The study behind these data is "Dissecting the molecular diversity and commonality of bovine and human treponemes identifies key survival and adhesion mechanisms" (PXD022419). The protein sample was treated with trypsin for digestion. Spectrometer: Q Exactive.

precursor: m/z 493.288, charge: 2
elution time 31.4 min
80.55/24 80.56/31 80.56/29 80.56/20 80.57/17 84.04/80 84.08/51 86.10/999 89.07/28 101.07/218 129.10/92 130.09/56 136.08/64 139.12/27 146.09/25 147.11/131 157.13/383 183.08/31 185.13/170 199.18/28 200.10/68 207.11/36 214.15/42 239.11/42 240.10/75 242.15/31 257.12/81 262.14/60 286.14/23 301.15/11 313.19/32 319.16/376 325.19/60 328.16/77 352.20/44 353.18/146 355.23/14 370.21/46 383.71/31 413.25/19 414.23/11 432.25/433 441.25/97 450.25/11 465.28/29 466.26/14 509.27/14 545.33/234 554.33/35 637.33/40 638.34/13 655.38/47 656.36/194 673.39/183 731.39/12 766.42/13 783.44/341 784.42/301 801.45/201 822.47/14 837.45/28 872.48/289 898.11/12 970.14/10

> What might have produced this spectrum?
{"LAQQIIGDK": "very strong"}

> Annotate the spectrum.
86.10: Imm-L/I, 432.25: y4+, 157.13: a2+, 319.16: y3+, 783.44: y7-H2O+, 784.42: y7-NH3+, 872.48: y8+, 545.33: y5+, 101.07: Imm-Q, 801.45: y7+, 656.36: y6-NH3+, 673.39: y6+, 185.13: b2+, 147.11: y1+, 441.25: b4+, 129.10: y1-H2O+, 257.12: internal QQ, 84.04: Imm-Q-NH3, 328.16: internal AQQ, 200.10: internal AQ, 262.14: y2+, 130.09: y1-NH3+, 84.08: Imm-K-NH3, 655.38: y6-H2O+, 370.21: internal QQI, 214.15: internal QI-CO, 554.33: b5+, 313.19: b3+, 242.15: internal QI, 286.14: internal IGD, 413.25: a4+, 355.23: internal QII, 414.23: y4-H2O+, 301.15: y3-H2O+